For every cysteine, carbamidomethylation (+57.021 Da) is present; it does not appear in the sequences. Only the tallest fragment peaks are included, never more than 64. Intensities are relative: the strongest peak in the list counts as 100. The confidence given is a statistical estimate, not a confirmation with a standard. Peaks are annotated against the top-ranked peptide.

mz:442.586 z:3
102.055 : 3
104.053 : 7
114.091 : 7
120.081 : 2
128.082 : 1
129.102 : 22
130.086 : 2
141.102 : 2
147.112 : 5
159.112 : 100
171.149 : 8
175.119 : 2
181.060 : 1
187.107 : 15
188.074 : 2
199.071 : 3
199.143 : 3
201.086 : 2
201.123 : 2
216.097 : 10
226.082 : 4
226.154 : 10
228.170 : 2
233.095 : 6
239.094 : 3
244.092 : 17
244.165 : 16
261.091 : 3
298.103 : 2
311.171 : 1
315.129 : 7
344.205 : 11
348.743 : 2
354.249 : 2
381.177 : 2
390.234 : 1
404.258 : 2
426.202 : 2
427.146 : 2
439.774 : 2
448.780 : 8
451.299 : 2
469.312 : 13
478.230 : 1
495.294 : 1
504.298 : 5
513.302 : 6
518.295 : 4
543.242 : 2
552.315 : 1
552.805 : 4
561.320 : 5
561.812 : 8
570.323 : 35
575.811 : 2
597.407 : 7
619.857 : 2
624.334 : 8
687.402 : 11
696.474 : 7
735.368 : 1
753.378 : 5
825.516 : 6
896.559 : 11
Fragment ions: 147.112 (y1 +K) | 244.165 (y2 +P) | 469.312 (y4 +PK) | 597.407 (y5 +K) | 696.474 (y6 +V) | 348.743 (y6²⁺) | 825.516 (y7 +E) | 896.559 (y8 +A) | 448.780 (y8²⁺) | 513.302 (y9²⁺ +E) | 570.323 (y10²⁺ +N) | 619.857 (y11²⁺ +V) | 187.107 (b2 +SV) | 129.102 (y1-H2O) | 130.086 (y1-NH3) | 226.154 (y2-H2O) | 354.249 (y3-H2O) | 451.299 (y4-H2O) | 404.258 (y7-H2O²⁺) | 439.774 (y8-H2O²⁺) | 504.298 (y9-H2O²⁺) | 561.320 (y10-H2O²⁺) | 561.812 (y10-NH3²⁺) | 159.112 (a2) | 201.086 (EA internal) | 216.097 (NE-CO internal) | 226.082 (NE-H2O internal) | 228.170 (VK internal) | 244.092 (NE internal) | 315.129 (NEA internal) | 102.055 (imm(E))
Hits:
1. SVNEAEVKPKPK	0.99
Molecular formula: C58H100N16O19 | Share of listed intensity explained: 75% | Bonds covered: 10 of 11 | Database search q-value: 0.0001 | Protein match: Uncharacterized protein (AXG93_2318s1240, A0A176VNZ6) | Species: Marchantia polymorpha

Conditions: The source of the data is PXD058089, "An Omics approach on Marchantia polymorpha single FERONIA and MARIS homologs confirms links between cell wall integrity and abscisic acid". This one is from Marchantia polymorpha. Sample conditions: run type: fraction series; material: thallus with rhizoids; pooled conditions: Tak-1, Tak-2, Mpfer-1, Mpmri-1; extract: strong cation exchange fractionation; fraction: SCX fraction 7. Proteolytic enzyme: trypsin. MS instrument: Q Exactive Plus | fragmentation: HCD.